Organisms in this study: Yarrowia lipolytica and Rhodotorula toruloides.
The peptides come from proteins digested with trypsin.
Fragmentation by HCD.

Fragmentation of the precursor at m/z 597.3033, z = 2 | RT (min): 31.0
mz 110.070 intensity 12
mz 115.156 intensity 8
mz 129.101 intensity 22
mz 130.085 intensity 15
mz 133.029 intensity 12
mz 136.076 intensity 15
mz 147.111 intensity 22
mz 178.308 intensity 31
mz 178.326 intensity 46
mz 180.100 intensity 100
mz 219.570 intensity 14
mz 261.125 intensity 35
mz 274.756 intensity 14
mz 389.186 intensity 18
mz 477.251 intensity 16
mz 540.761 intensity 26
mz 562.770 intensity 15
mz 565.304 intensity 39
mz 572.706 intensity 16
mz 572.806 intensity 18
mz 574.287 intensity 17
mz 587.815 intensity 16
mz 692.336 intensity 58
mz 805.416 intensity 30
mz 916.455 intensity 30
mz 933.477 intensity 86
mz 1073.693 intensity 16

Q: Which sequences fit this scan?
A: LM(ox)QLSQQAMK
Assignment confidence: 99%

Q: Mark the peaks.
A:
  129.101 y1-18
  130.085 y1-17
  147.111 y1
  261.125 b2
  389.186 b3
  477.251 y4
  540.761 y9(2+)
  565.304 p-64(2+)
  692.336 y6
  805.416 y7
  916.455 b8
  933.477 y8

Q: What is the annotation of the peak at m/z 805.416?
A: Ion: y7. m/z: 805.416. Corresponds to the last 7 residues (LSQQAMK), charge 1+.

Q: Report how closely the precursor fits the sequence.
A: Theoretical m/z 597.3045; mass error -2.0 ppm.